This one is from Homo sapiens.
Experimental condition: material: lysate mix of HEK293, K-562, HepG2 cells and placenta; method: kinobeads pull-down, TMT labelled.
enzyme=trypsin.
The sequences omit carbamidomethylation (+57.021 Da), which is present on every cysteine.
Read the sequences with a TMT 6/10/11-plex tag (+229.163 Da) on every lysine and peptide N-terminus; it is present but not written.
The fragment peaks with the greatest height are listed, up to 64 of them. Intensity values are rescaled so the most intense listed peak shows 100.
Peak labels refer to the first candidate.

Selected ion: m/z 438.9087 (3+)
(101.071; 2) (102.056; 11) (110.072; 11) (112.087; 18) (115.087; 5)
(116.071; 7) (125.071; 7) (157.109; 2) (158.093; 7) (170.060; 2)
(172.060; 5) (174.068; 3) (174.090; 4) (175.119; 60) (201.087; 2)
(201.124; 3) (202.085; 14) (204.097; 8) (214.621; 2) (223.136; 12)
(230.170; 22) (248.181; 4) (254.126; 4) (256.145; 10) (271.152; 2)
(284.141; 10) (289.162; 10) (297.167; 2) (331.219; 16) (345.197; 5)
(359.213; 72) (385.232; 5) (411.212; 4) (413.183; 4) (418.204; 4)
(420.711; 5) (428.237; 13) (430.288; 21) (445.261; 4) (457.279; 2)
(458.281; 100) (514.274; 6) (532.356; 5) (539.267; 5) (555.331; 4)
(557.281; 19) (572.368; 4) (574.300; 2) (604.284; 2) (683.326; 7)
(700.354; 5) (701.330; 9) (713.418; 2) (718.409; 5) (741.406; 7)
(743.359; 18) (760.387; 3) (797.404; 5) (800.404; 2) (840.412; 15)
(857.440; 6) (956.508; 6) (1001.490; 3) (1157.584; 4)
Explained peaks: immonium E (102.06), immonium R-NH3 (112.09), y1-H2O (157.11), y1-NH3 (158.09), y1 (175.12), y3-NH3²⁺ (214.62), y3²⁺ (223.14), intact tag (230.17), int. PW-CO (256.15), int. NR (271.15), int. PW (284.14), y2 (331.22), b1 (359.21), int. PWE (413.18), y6-NH3²⁺ (420.71), y3-NH3 (428.24), a2 (430.29), y3 (445.26), b2 (458.28), b3 (555.33), y4-NH3 (557.28), y4 (574.30), int. PWENR (683.33), a4 (713.42), b4 (741.41), y5-NH3 (743.36), y5 (760.39), y6-NH3 (840.41), y6 (857.44), y7 (956.51)
Likeliest peptide: EVPWENRR
ID confidence: near certain, 99%
Elemental formula: C55[13C]4H92N17[15N]O16
Theoretical neutral mass: 1313.7043 Da
Mass error: -0.0 ppm
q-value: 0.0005
From protein: Cystatin-SN (CST1, P01037)
Protein positions: 124-131